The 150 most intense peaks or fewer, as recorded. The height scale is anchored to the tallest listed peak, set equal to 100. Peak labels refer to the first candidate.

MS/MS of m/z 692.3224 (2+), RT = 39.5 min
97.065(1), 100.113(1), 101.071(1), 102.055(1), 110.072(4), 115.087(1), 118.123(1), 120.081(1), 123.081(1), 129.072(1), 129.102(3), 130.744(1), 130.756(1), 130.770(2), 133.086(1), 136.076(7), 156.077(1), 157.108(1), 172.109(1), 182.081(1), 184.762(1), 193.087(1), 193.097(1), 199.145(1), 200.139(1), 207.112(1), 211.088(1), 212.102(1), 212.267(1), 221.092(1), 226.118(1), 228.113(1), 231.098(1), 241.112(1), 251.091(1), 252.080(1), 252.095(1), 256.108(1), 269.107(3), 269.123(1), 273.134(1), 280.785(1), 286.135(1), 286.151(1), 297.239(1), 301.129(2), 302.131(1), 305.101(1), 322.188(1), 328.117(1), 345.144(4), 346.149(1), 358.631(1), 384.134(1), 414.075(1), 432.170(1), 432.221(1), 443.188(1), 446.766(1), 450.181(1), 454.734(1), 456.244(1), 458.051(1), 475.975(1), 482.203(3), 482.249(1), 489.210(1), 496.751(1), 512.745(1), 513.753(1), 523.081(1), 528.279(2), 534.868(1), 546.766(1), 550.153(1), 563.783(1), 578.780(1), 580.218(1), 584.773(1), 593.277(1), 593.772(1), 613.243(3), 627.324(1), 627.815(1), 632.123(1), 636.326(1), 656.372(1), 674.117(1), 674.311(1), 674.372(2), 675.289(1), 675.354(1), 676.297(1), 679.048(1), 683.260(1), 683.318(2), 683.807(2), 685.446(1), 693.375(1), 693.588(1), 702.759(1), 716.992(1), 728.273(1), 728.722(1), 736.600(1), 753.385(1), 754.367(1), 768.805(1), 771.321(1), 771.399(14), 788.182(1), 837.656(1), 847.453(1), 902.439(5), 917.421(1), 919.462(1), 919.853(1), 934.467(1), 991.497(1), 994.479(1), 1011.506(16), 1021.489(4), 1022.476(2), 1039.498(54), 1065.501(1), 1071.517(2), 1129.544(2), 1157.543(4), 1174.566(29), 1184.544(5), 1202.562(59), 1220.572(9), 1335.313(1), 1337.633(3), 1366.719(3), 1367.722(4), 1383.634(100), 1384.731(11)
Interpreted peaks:
182.081 y1
345.144 y2
482.203 y3
613.243 y4
728.273 y5
286.151 b2
528.279 b4
656.372 b5
771.399 b6
902.439 b7
1039.498 b8
1202.562 b9
269.123 b2-NH3
753.385 b6-H2O
754.367 b6-NH3
1021.489 b8-H2O
1022.476 b8-NH3
1184.544 b9-H2O
1011.506 a8
1174.566 a9
683.318 p-H2O 2+
683.807 p-NH3 2+
1383.634 p
241.112 MH-CO internal
269.107 MH internal
273.134 HY-CO internal
301.129 HY internal
384.134 DMH internal
432.170 MHY internal
102.055 imm(E)
110.072 imm(H)
136.076 imm(Y)
302.131 HY internal isotope
346.149 y2 isotope
Candidate sequences:
- RELEKDMHYY	0.99
Monoisotopic mass: 1382.6289 Da
Precursor mass error: +1.0 ppm
Share of listed intensity explained: 79%
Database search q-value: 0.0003
Observed mass: 1382.630 Da

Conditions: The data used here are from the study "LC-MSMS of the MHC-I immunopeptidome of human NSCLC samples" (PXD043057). The material is from Homo sapiens. Proteogenomic study of the MHC class I immunopeptidome of primary non-small cell lung cancer tumors, using sample-specific RNA-seq databases to identify MHC I-associated peptides and classify them as mutated or unmutated tumor antigens. All runs are tumor samples from individual patients, some injected twice, with no treatment or control groups. The experiment did not involve protease digestion of the sample. Spectra from orbitrap.